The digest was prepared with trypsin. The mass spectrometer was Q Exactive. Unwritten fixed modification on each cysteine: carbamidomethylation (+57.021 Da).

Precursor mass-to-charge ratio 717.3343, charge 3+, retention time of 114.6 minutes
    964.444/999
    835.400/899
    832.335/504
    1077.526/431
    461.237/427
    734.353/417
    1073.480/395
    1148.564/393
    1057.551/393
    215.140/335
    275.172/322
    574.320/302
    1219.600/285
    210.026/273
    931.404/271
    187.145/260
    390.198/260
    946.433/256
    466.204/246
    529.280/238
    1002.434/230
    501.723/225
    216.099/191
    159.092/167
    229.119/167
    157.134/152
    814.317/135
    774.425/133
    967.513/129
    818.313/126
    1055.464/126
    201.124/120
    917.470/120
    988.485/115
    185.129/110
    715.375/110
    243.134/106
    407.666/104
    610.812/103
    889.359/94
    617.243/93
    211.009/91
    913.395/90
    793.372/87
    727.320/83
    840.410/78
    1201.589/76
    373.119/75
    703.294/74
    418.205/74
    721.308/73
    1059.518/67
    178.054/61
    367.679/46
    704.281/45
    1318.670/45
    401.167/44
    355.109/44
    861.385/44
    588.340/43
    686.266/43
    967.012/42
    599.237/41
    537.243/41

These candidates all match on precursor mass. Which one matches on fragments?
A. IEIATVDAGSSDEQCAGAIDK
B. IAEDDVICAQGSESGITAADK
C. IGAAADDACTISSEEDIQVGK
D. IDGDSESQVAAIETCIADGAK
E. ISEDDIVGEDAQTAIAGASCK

D, namely IDGDSESQVAAIETCIADGAK.

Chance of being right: 0.99
Ions assigned: 157.13: AI-CO internal | 185.13: AI internal | 201.12: a2 | 215.14: IE-CO internal | 216.10: SQ internal | 229.12: b2 | 243.13: IE internal | 275.17: y3 | 367.68: y7^2 | 390.20: y4 | 401.17: b4 | 418.21: y8^2 | 461.24: y5 | 574.32: y6 | 599.24: b6-H2O | 617.24: b6 | 686.27: b7-H2O | 704.28: b7 | 734.35: y7 | 814.32: b8-H2O | 832.34: b8 | 835.40: y8 | 913.40: b9-H2O | 931.40: b9 | 946.43: y9-H2O | 964.44: y9 | 1002.43: b10 | 1055.46: b11-H2O | 1059.52: y10-H2O | 1073.48: b11 | 1077.53: y10 | 1148.56: y11 | 1201.59: y12-H2O | 1219.60: y12 | 1318.67: y13